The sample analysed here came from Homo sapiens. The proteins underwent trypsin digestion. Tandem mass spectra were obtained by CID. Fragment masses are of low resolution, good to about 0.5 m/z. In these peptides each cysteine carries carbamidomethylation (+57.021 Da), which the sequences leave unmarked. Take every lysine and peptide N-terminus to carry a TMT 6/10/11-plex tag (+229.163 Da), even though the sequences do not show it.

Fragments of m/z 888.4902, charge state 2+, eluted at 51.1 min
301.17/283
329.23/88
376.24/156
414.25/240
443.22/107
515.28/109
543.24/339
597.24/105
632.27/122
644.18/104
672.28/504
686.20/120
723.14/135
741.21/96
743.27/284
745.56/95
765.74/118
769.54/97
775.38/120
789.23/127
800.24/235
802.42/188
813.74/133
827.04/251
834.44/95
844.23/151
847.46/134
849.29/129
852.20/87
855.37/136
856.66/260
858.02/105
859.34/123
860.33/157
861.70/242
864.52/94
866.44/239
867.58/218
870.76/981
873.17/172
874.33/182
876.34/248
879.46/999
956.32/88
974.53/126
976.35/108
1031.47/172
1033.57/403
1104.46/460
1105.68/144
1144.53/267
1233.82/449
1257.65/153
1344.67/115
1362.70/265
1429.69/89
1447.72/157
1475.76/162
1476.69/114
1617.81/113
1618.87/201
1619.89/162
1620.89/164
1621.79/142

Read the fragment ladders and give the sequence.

Precursor neutral mass is 1774.966 Da (m/z 888.4902, charge state 2+).

y ions, from the C-terminus, starting at water plus a proton (19.018):
y ion 632.27: +613.25 = residues left unassigned
y ion 802.42: +170.15 = tentatively A + V, or G + L/I, order unknown
y ion 976.35: +173.93 = perhaps S + S
y ion 1033.57: +57.22 = G
y ion 1104.46: +70.89 = A
y ion 1233.82: +129.36 = E
y ion 1362.70: +128.88 = E
y ion 1475.76: +113.06 = L/I
MH+ - last y ion: 300.21 = A with the terminal +229.16

b ions: N-terminus first, starting mass one proton (1.007):
b1 301.17: +300.16 = A with the terminal +229.16
b2 414.25: +113.08 = L/I
b3 543.24: +128.99 = E
b4 672.28: +129.04 = E
b5 743.27: +70.99 = A
b6 800.24: +56.97 = G
b8 974.53: +174.29 = perhaps S + S
b9 1031.47: +56.94 = G
b10 1144.53: +113.06 = L/I
b11 1257.65: +113.12 = L/I
b12 1344.67: +87.02 = S
Spacing between the final b ion and MH+ minus water: 413.29 = residues left unassigned

So far the sequence reads ALEEAG[gap 174.29]GLLS[gap 413.29], with masses in place of the unread parts. I and L are not distinguished.

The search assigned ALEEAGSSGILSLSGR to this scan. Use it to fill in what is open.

Gap 174.29 -> SS (174.064)
Gap 413.29 -> LSGR (413.239)
Total: 1774.963 Da calculated, 1774.966 Da from the precursor.

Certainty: near certain, 99%
Annotated peaks:
  301.17 b1
  414.25 b2
  515.28 a3
  543.24 b3
  632.27 y6
  672.28 b4
  743.27 b5
  800.24 b6
  802.42 y8
  859.34 a7
  879.46 precursor-18^2
  974.53 b8
  976.35 y10
  1031.47 b9
  1033.57 y11
  1104.46 y12
  1144.53 b10
  1233.82 y13
  1257.65 b11
  1344.67 b12
  1362.70 y14
  1475.76 y15
  1476.69 y15 13C